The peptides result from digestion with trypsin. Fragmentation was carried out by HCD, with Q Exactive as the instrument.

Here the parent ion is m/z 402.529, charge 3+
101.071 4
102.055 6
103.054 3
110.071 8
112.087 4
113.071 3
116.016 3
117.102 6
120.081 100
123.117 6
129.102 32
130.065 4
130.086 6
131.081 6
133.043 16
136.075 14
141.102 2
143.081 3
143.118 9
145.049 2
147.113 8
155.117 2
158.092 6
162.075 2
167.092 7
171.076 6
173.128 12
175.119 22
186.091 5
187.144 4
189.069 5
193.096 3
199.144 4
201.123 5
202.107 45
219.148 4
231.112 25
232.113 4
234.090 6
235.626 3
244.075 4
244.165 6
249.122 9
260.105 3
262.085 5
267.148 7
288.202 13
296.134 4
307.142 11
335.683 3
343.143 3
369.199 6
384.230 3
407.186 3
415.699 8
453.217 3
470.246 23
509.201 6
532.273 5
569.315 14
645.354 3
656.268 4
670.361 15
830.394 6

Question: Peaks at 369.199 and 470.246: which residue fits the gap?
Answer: The gap amounts to 101.047; the matching residue is threonine (T) at residue mass 101.048.

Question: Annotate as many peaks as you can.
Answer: 102.055 [a1], 110.071 [Imm-H], 112.087 [Imm-R-NH3], 120.081 [Imm-F], 133.043 [Imm-C(cam)], 158.092 [y1-NH3], 173.128 [internal TV-CO], 175.119 [y1], 201.123 [internal TV], 232.113 [internal VC(+57.02)-CO], 234.090 [internal C(+57.02)T-CO], 235.626 [y3^2+], 244.075 [internal C(+57.02)T-H2O], 249.122 [a2], 260.105 [internal VC(+57.02)], 262.085 [internal C(+57.02)T], 296.134 [internal TH(+57.02)], 335.683 [y5^2+], 369.199 [y2], 407.186 [y6-NH3^2+], 415.699 [y6^2+], 453.217 [y3-NH3], 470.246 [y3], 569.315 [y4], 670.361 [y5], 830.394 [y6]

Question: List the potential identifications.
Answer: EFVC(+57.02)TVTH(+57.02)R (prob. 0.90)